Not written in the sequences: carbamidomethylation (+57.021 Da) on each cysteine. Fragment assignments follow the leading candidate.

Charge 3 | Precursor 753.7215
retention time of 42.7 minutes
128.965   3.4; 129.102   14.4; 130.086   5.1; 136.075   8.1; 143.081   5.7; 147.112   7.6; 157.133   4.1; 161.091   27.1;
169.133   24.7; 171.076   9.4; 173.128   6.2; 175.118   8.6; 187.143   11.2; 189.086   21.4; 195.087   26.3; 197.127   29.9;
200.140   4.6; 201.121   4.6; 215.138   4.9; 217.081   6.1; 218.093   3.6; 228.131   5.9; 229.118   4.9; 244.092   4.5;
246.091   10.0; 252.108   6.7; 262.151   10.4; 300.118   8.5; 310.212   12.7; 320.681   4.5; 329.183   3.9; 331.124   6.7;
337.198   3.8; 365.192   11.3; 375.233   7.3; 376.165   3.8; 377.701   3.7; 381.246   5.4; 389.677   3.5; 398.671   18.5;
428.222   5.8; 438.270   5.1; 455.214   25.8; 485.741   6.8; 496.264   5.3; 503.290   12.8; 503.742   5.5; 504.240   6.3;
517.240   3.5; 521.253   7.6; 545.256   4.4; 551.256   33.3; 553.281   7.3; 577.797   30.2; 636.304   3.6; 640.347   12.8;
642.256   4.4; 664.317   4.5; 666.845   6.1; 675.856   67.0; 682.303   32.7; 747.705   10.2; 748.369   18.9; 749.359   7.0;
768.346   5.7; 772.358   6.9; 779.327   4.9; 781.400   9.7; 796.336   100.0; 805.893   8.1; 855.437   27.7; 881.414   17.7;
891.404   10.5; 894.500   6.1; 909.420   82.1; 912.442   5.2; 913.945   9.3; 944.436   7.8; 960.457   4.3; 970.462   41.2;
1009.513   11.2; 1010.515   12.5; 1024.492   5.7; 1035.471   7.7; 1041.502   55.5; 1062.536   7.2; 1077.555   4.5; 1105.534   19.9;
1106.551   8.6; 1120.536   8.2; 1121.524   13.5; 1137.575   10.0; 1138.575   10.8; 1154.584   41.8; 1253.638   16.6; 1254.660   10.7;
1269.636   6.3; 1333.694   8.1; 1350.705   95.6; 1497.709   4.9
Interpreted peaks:
175.12 y1
262.15 y2
375.23 y3
503.29 y4
640.35 y5
320.68 y5^2+
377.70 y6^2+
855.44 y7
428.22 y7^2+
970.46 y8
485.74 y8^2+
1041.50 y9
521.25 y9^2+
1154.58 y10
577.80 y10^2+
1253.64 y11
1350.71 y12
675.86 y12^2+
195.09 b2
252.11 b3
365.19 b4
551.26 b6
682.30 b7
796.34 b8
398.67 b8^2+
909.42 b9
455.21 b9^2+
503.74 b10^2+
1105.53 b11
553.28 b11^2+
1333.69 y12-NH3
666.85 y12-H2O^2+
891.40 b9-H2O
337.20 a4
768.35 a8
747.71 prec-H2O^3+
169.13 int. PV-CO
173.13 int. IS-CO
189.09 int. DT-CO
197.13 int. PV
200.14 int. NI-CO
201.12 int. IS
217.08 int. DT
218.09 int. MN-CO
228.13 int. NI
246.09 int. MN
310.21 int. IPV
331.12 int. DTN
381.25 int. PVLA
504.24 b10^2+ isotope
Top candidate: HGGLGEMNIPVLADTNHQISR
ID confidence: probable
Matched intensity: 72%
Bonds covered: 18 of 20
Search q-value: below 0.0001
Protein's organism: Caenorhabditis elegans

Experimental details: organism=Caenorhabditis elegans. Experimental condition: material: embryos; treatment: heat stress (26 °C); extract: GFP-Trap immunoprecipitation. Protein cleavage by trypsin. The mass spectrometer used was Orbitrap Exploris 480, with HCD as the fragmentation method.